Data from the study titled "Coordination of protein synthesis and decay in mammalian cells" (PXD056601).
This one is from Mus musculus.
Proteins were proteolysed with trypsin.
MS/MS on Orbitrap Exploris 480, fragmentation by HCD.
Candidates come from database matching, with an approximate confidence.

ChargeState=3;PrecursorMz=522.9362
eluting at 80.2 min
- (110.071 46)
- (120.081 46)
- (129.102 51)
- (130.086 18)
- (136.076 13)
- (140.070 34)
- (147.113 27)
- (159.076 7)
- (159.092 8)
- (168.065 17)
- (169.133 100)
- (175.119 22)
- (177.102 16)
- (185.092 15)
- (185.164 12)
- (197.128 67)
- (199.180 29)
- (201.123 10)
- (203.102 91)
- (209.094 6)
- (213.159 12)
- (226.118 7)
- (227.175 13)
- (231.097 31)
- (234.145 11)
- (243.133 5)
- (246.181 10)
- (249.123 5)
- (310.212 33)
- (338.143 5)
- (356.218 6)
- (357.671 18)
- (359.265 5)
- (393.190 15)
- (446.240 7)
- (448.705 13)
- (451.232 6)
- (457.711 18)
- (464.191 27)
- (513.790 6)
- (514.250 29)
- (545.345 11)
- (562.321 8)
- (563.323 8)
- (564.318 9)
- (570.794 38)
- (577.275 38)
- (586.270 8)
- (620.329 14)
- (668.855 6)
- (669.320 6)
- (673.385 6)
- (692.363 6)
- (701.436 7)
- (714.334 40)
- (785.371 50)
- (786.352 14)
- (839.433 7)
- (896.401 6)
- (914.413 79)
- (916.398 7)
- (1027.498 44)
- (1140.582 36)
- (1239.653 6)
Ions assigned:
Imm-H	110.071
internal PV-CO	169.133
y1	175.119
internal VL-CO	185.164
internal PV	197.128
internal LI-CO	199.180
a2	203.102
internal VL	213.159
internal LI	227.175
b2	231.097
internal IE	243.133
internal PVL	310.212
internal EAH	338.143
internal LIE	356.218
y5++	357.671
y6++	393.190
y11+++	446.240
y7-H2O++	448.705
internal IEAH	451.232
y7++	457.711
y3	464.191
y8++	514.250
y9++	570.794
y4	577.275
y10++	620.329
y11++	668.855
y5	714.334
y6	785.371
y7-H2O	896.401
y7	914.413
y8	1027.498
y9	1140.582
y10	1239.653
Interpretation: TEPVLIEAHIC[+57.0215]ER - 99%
Molecular formula: C67H111N19O22S
Calculated mass: 1565.7872 Da
Precursor mass error: -0.3 ppm
Intensity explained: 70%
Cleavages seen: 10 of 12
From protein: Tubulin-specific chaperone D (Tbcd, Q8BYA0)
Order not fixed by the main ion series: T1-E2, C11-E12